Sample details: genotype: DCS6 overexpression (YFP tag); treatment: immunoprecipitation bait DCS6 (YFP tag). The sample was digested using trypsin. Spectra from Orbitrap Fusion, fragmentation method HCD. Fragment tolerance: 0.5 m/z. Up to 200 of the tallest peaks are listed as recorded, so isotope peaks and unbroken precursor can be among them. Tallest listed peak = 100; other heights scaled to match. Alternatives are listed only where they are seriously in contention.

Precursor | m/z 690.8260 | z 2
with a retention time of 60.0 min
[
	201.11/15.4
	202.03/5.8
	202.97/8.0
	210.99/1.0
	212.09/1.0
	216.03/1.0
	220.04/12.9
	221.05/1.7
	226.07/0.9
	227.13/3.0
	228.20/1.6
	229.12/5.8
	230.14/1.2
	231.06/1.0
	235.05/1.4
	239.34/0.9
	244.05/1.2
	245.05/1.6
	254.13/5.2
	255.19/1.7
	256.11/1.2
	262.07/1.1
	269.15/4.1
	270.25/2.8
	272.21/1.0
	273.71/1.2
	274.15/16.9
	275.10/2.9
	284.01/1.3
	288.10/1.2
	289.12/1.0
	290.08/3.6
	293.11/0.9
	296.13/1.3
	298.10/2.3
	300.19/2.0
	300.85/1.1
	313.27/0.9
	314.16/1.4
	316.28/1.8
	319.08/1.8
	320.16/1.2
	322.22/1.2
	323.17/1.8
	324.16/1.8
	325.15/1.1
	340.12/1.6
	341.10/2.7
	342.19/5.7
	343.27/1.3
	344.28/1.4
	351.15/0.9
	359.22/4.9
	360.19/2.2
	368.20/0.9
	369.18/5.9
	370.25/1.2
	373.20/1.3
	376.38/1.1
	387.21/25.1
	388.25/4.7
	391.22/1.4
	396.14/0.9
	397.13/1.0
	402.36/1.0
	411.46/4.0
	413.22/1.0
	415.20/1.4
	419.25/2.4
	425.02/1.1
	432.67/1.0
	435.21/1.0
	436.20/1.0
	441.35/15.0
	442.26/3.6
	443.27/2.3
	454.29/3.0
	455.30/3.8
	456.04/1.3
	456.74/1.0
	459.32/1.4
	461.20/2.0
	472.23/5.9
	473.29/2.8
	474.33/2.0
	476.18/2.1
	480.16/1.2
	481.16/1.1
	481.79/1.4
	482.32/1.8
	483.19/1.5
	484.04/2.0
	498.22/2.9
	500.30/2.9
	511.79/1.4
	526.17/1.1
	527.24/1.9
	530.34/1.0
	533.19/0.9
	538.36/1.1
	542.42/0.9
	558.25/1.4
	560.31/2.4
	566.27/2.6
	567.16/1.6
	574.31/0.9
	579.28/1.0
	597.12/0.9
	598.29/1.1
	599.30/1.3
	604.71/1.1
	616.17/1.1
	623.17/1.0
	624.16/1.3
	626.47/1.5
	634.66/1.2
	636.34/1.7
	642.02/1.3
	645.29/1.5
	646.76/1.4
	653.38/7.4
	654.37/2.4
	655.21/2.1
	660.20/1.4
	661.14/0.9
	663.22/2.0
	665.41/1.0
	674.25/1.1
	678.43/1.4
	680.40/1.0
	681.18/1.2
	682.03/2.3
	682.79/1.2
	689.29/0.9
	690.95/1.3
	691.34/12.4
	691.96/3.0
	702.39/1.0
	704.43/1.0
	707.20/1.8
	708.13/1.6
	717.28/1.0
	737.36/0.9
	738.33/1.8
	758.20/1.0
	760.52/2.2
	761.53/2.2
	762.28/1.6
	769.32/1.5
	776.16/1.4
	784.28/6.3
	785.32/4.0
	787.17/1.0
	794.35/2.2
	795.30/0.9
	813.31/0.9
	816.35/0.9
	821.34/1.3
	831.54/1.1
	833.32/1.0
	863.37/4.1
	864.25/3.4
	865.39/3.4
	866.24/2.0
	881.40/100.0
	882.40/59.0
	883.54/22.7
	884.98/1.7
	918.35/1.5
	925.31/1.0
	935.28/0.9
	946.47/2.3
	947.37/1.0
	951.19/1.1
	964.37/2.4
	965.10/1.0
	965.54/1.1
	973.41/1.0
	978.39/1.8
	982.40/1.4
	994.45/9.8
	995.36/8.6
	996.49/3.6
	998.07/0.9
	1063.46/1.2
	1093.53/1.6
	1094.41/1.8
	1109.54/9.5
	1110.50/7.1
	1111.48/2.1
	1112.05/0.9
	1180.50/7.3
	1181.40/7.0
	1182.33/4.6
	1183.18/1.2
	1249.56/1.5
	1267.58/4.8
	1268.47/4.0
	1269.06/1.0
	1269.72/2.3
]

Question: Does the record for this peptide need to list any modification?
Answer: No reportable modification.

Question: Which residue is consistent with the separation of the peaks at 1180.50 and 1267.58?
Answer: The peaks are 87.08 apart, matching serine (S) with residue mass 87.03.

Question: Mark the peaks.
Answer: 290.08 y2 +DR | 419.25 y3 +E | 566.27 y4 +F | 653.38 y5 +S | 784.28 y6 +M | 881.40 y7 +P | 441.35 y7++ | 994.45 y8 +L | 1109.54 y9 +D | 1180.50 y10 +A | 1267.58 y11 +S | 201.11 b2 +LS | 387.21 b4 +AD | 500.30 b5 +L | 863.37 y7-H2O | 254.13 b3-H2O | 369.18 b4-H2O | 359.22 a4 | 472.23 a5 | 370.25 b4-H2O iso1 | 388.25 b4 iso1 | 654.37 y5 iso1 | 785.32 y6 iso1 | 882.40 y7 iso1 | 1110.50 y9 iso1 | 1268.47 y11 iso1

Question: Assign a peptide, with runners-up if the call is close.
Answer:
#1 LSADLPMSFEDR (prob. 99%)